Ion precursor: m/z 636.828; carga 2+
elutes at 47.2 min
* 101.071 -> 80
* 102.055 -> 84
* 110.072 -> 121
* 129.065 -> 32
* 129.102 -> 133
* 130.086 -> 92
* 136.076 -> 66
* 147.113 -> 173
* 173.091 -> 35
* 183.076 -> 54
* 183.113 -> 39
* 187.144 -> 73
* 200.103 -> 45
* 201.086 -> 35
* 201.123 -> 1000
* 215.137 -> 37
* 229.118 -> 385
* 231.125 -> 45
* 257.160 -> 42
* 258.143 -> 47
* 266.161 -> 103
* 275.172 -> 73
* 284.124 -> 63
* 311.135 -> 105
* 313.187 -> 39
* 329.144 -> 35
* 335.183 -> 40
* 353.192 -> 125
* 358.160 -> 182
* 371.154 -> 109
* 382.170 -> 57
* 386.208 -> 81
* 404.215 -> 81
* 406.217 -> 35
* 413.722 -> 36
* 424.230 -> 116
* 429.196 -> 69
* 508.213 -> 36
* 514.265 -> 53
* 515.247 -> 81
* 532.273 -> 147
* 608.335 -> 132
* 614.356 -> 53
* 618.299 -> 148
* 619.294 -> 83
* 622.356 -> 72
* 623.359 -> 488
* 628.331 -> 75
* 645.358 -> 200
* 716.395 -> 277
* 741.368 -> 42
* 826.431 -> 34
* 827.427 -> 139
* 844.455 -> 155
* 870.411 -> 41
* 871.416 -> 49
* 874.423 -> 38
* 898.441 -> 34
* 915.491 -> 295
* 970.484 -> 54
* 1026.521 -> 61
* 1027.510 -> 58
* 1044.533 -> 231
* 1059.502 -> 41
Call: DIEAQALQEQK, 99%
Mods: none; Molecular formula: C53H89N15O21; Calculated monoisotopic mass: 1271.6357 Da; Share of listed intensity explained: 66%; Cleavages seen: 9 of 10; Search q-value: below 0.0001; Precursor neutral mass: 1271.641 Da; Stretches of unproven order: D1-I2
Marked peaks:
147.113  y_1
275.172  y_2
404.215  y_3
532.273  y_4
645.358  y_5
716.395  y_6
844.455  y_7
915.491  y_8
1044.533  y_9
229.118  b_2
358.160  b_3
429.196  b_4
129.102  y_1-H2O
130.086  y_1-NH3
257.160  y_2-H2O
258.143  y_2-NH3
386.208  y_3-H2O
514.265  y_4-H2O
515.247  y_4-NH3
628.331  y_5-NH3
827.427  y_7-NH3
413.722  y_7-H2O++
1026.521  y_9-H2O
1027.510  y_9-NH3
201.123  a_2
173.091  internal EA-CO
183.076  internal EA-H2O
200.103  internal AQ
201.086  internal EA
311.135  internal EAQ-H2O
313.187  internal QAL
329.144  internal EAQ
101.071  immonium Q
102.055  immonium E

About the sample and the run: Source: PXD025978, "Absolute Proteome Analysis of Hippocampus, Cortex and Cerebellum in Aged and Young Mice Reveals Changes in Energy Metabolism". Sample species: Mus musculus. Recorded for this sample: strain: C57BL/10J; extract: SDS lysate, MED FASP LysC and trypsin digest. Protease: trypsin. MS2 spectra: HCD, acquired on Q Exactive HF.